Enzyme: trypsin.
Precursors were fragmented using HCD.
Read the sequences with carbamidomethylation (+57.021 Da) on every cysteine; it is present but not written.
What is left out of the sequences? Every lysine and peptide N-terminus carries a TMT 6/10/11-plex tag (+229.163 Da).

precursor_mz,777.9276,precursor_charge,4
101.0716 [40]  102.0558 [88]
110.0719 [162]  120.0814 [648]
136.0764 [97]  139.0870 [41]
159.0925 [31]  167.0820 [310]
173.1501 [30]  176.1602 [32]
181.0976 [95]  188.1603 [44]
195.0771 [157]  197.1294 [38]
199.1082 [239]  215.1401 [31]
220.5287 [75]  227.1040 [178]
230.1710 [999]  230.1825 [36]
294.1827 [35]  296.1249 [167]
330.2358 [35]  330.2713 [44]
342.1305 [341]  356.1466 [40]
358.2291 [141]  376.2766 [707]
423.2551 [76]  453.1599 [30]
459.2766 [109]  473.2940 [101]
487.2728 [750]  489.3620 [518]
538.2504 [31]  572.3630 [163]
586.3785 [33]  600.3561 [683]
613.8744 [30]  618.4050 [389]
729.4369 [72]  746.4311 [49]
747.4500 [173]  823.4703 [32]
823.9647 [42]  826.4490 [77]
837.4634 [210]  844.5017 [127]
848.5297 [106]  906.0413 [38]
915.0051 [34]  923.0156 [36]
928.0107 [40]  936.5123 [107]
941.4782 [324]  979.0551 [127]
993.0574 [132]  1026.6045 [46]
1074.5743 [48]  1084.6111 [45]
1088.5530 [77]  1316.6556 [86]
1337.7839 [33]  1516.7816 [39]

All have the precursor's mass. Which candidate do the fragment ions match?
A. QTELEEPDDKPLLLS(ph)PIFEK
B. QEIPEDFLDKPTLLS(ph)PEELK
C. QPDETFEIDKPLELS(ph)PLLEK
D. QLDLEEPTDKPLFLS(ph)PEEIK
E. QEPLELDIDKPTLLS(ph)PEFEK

B, sequence QEIPEDFLDKPTLLS(ph)PEELK. Match counts for b and y ions: 3 for A, 16 for B, 4 for C, 7 for D and 4 for E.

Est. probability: 0.99
Annotation: 376.2766 = y(1) | 489.3620 = y(2) | 618.4050 = y(3) | 747.4500 = y(4) | 844.5017 = y(5) | 1084.6111 = y(14)^2 | 358.2291 = b(1) | 487.2728 = b(2) | 600.3561 = b(3) | 826.4490 = b(5) | 941.4782 = b(6) | 1088.5530 = b(7) | 1316.6556 = b(9) | 837.4634 = b(10)^2 | 936.5123 = b(12)^2 | 993.0574 = b(13)^2 | 729.4369 = y(4)-H2O | 1026.6045 = y(7)-H3PO4 | 1337.7839 = y(10)-H3PO4 | 928.0107 = b(12)-NH3^2 | 330.2358 = a(1) | 459.2766 = a(2) | 572.3630 = a(3) | 181.0976 = internal PT-H2O | 197.1294 = internal TL-H2O | 199.1082 = internal PT | 215.1401 = internal TL | 227.1040 = internal PE | 342.1305 = internal PED | 356.1466 = internal PEE | 473.2940 = internal DK | 586.3785 = internal LDK | 101.0716 = Q immonium | 102.0558 = E immonium | 120.0814 = F immonium | 230.1710 = whole tag